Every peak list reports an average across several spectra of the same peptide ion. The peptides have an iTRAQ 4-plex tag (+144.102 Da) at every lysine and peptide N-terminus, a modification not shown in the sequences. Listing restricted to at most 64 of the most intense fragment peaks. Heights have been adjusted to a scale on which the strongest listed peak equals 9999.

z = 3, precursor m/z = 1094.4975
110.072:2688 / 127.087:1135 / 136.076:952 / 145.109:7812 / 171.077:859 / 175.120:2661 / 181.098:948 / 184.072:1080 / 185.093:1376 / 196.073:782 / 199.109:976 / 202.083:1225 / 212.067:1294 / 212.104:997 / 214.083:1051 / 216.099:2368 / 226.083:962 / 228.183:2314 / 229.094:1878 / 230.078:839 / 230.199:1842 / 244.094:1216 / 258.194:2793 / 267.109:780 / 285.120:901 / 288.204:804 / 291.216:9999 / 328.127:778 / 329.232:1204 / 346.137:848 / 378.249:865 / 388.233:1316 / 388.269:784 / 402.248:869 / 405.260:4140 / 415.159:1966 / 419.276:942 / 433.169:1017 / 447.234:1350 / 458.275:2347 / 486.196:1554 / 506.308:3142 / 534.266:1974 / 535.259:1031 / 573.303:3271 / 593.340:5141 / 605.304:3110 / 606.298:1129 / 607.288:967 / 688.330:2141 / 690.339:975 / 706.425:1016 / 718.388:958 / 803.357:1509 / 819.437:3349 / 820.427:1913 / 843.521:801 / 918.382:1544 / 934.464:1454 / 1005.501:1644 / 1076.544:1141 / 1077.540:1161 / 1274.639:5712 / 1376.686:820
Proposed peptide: LAEDDDDNNNNNERFPNSNENISTNK 0.90
Modifications: only the fixed ones
Bonds covered: 12 of 25
Identified fragments:
145.109 → intact tag
230.199 → a1
258.194 → b1
291.216 → y1
329.232 → b2
388.233 → y2-17
405.260 → y2
458.275 → b3
506.308 → y3
573.303 → b4
593.340 → y4
688.330 → b5
706.425 → y5
803.357 → b6
918.382 → b7

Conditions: The material is from Plasmodium falciparum. Fragmentation was done with HCD.